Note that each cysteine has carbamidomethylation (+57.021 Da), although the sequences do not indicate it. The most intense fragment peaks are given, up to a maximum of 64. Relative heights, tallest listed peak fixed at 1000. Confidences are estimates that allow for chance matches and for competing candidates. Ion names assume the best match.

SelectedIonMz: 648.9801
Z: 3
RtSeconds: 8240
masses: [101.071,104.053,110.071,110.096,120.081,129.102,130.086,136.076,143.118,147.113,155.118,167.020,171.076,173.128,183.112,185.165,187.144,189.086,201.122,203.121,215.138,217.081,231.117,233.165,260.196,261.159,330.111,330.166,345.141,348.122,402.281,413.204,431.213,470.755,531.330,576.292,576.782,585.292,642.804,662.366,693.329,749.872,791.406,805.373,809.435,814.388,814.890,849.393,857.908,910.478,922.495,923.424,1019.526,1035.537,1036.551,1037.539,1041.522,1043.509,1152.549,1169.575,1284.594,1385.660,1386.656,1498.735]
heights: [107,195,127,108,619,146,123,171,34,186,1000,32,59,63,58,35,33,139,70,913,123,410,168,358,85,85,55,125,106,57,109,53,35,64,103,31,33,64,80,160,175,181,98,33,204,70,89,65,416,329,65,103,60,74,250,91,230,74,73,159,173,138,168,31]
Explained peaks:
a2	203.121
imm F	120.081
y14^2	857.908
SE internal	217.081
y7	910.478
y8	1041.522
y6	809.435
imm M	104.053
y1	147.113
y12^2	749.872
y11^2	693.329
y10	1284.594
b2	231.117
y11 isotope	1386.656
y5	662.366
y9	1169.575
y1-H2O	129.102
SE-CO internal	189.086
y11	1385.660
SEL internal	330.166
LT internal	215.138
y1-NH3	130.086
y3	402.281
imm Q	101.071
TDQ internal	345.141
y15^2	923.424
y4	531.330
y13^2 isotope	814.890
y10^2	642.804
y9-NH3	1152.549
y13^2	814.388
y14-NH3^2	849.393
y9^2	585.292
MSE internal	348.122
MSE-H2O internal	330.111
SELT internal	431.213
LT-CO internal	187.144
y9-NH3^2	576.782
y12	1498.735
y9-H2O^2	576.292
Peptide matches: {"VMSELTDQMTFMERVK": "secure, 99%"}
Chemical formula: C82H137N21O27S3; Calculated mass: 1943.9155 Da; Error: +1.5 ppm; Bond coverage: 14 of 15; Taxon: Homo sapiens; Stretches of unproven order: R14-V15

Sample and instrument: The sample analysed here came from Homo sapiens. Fragmentation: HCD.